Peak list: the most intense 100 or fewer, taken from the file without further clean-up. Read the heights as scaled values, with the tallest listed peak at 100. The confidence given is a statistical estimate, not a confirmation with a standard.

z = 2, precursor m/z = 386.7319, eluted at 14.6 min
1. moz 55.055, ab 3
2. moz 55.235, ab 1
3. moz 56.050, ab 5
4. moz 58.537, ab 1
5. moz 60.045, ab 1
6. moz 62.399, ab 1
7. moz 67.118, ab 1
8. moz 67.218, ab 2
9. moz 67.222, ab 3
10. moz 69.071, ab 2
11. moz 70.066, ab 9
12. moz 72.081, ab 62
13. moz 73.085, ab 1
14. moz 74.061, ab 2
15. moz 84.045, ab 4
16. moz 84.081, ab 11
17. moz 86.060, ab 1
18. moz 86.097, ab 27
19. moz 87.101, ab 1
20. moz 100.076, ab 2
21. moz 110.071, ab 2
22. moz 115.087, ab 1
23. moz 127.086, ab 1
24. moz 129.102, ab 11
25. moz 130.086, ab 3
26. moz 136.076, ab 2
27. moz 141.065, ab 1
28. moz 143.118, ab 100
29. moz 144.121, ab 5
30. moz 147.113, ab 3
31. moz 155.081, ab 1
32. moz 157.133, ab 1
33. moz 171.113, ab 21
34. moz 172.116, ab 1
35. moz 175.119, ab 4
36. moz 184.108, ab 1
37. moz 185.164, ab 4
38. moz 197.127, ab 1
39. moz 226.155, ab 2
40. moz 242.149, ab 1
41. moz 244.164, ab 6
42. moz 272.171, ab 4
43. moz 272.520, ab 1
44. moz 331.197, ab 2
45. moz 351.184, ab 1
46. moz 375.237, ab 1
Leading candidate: AVATVSPK (prob. 0.95)
PTMs: none
Calculated monoisotopic mass: 771.4491 Da
Precursor error: +0.2 ppm
Bond coverage: 5 of 7
Protein: Uncharacterized protein (BG04_1591, A0A0B6AP71)
Residues: 187-194
Species: Priestia megaterium
Fragment assignments: y1 (147.11); y2 (244.16); y3 (331.20); b2 (171.11); b3 (242.15); y1-H2O (129.10); y1-NH3 (130.09); y2-H2O (226.16); a2 (143.12); immonium S (60.05); immonium P (70.07); immonium V (72.08); immonium T (74.06); immonium K-NH3 (84.08); immonium V 13C (73.09); a2 13C (144.12); b2 13C (172.12)

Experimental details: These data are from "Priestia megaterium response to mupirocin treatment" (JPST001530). The sample under study is from Priestia megaterium NBRC 15308 = ATCC 14581. Sample conditions: strain: NBRC 15308 (ATCC 14581). The proteins were cleaved with trypsin. Tandem mass spectra were obtained on Q Exactive.